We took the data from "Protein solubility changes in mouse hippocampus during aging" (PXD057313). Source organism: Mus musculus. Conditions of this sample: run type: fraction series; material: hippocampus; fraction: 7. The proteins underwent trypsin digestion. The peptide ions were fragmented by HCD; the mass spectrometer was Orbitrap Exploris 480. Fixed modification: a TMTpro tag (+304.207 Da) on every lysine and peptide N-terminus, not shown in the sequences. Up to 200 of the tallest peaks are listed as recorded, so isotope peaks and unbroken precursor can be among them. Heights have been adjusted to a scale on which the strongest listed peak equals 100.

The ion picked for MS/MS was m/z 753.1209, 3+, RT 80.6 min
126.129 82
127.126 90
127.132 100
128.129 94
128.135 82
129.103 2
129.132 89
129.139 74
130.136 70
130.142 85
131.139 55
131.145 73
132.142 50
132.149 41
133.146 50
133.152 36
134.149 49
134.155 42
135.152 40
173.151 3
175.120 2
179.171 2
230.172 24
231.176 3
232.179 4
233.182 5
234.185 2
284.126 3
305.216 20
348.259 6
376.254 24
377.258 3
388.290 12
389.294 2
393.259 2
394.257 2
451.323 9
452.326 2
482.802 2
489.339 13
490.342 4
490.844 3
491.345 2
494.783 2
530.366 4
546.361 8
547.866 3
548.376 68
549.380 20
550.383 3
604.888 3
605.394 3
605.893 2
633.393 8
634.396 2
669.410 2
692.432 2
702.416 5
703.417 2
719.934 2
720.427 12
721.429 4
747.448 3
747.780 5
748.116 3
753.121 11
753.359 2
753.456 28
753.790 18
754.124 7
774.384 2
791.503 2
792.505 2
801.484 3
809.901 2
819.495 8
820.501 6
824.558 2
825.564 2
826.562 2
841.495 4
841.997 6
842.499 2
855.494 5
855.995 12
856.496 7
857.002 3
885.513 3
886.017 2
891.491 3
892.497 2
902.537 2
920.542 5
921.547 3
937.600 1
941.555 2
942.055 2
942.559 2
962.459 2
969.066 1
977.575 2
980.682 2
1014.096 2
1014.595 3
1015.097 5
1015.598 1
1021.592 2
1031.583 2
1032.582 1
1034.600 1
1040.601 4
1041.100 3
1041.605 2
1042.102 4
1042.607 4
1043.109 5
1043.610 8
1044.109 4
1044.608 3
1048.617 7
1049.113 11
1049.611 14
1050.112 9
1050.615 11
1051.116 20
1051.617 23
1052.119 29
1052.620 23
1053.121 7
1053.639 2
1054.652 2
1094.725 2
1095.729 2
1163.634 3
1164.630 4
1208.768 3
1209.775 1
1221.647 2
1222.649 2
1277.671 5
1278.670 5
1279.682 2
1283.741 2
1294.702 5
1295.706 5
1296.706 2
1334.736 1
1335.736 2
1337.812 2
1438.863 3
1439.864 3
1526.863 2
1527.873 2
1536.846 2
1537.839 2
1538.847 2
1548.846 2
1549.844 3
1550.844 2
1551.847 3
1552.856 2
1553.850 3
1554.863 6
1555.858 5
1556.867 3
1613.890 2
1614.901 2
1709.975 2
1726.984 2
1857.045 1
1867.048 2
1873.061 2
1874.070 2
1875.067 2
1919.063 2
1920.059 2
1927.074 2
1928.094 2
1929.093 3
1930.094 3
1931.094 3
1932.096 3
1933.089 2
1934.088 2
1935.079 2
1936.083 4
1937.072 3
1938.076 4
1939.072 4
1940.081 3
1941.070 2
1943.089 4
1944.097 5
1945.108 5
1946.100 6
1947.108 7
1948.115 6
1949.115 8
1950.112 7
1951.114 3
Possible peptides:
1. ALGSSVTENNKPK, 99%
Elemental formula: C80[13C]21H172N20[15N]6O30; Error: +6.6 ppm; Organism: Mus musculus; Precursor neutral mass: 2256.341 Da; Residues whose order the peaks leave open: none
Identified fragments:
127.132 → tag reporter
128.129 → tag reporter
127.126 → tag reporter
129.132 → tag reporter
130.142 → tag reporter
128.135 → tag reporter
126.129 → tag reporter
129.139 → tag reporter
131.145 → tag reporter
130.136 → tag reporter
548.376 → y2
131.139 → tag reporter
132.142 → tag reporter
133.146 → tag reporter
134.149 → tag reporter
134.155 → tag reporter
132.149 → tag reporter
135.152 → tag reporter
133.152 → tag reporter
753.456 → p³⁺ isotope
376.254 → b1
549.380 → y2 isotope
305.216 → tag ion
753.790 → p³⁺ 2nd isotope
489.339 → b2
720.427 → b5
753.121 → p³⁺
451.323 → y1
819.495 → b6
633.393 → b4
546.361 → b3
754.124 → p³⁺ 3rd isotope
348.259 → a1
820.501 → b6 isotope
747.780 → p-NH3³⁺ isotope
920.542 → b7
702.416 → b5-H2O
1277.671 → b10
855.494 → b11²⁺
1278.670 → b10 isotope
721.429 → b5 isotope
490.342 → b2 isotope
530.366 → y2-H2O
921.547 → b7 isotope
1208.768 → y5
377.258 → b1 isotope
604.888 → y5²⁺
747.448 → p-NH3³⁺
550.383 → y2 2nd isotope
801.484 → b6-H2O
748.116 → p-NH3³⁺ 2nd isotope
547.866 → y4²⁺
1438.863 → y7
1439.864 → y7 isotope
605.394 → a4
1163.634 → b9
980.682 → y3
942.559 → y12²⁺ 2nd isotope
719.934 → y7²⁺
941.555 → y12²⁺
669.410 → y6²⁺
1094.725 → y4
1279.682 → b10 2nd isotope
942.055 → y12²⁺ isotope
1031.583 → b8-H2O
1709.975 → b11
634.396 → b4 isotope
692.432 → a5
491.345 → b2 2nd isotope
791.503 → a6
1095.729 → y4 isotope
1337.812 → y6
452.326 → y1 isotope
902.537 → b7-H2O
703.417 → b5-H2O isotope
792.505 → a6 isotope
1209.775 → y5 isotope
1032.582 → b8-H2O isotope